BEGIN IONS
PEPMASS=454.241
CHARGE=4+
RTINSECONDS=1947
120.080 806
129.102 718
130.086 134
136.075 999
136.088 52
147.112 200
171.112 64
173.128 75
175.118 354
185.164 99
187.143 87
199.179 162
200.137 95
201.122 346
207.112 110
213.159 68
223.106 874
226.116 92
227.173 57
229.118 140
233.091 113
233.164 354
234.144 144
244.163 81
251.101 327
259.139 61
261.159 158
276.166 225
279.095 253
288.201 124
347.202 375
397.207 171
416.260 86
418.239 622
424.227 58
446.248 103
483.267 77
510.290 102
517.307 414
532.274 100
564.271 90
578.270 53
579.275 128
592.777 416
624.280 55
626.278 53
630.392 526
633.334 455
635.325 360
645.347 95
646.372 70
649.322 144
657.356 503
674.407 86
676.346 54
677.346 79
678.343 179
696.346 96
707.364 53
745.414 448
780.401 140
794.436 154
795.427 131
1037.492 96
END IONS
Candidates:
- FIDKLEEHDGLVAATR, high
Mods: none; Molecular formula: C80H128N22O26; Calculated monoisotopic mass: 1812.9370 Da; Intensity explained: 33%; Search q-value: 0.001; Observed mass: 1812.935 Da
Labelled peaks:
m/z 120.08: immonium F
m/z 175.12: y1
m/z 233.16: a2
m/z 259.14: y2-NH3
m/z 261.16: b2
m/z 276.17: y2
m/z 347.20: y3
m/z 418.24: y4
m/z 517.31: y5
m/z 564.27: b9^2
m/z 592.78: b10^2
m/z 630.39: y6
m/z 649.32: b11^2

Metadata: In terms of species, the sample is from Caenorhabditis elegans. The protease used was trypsin. The instrument in this experiment was Orbitrap Exploris 480; ions were fragmented by HCD.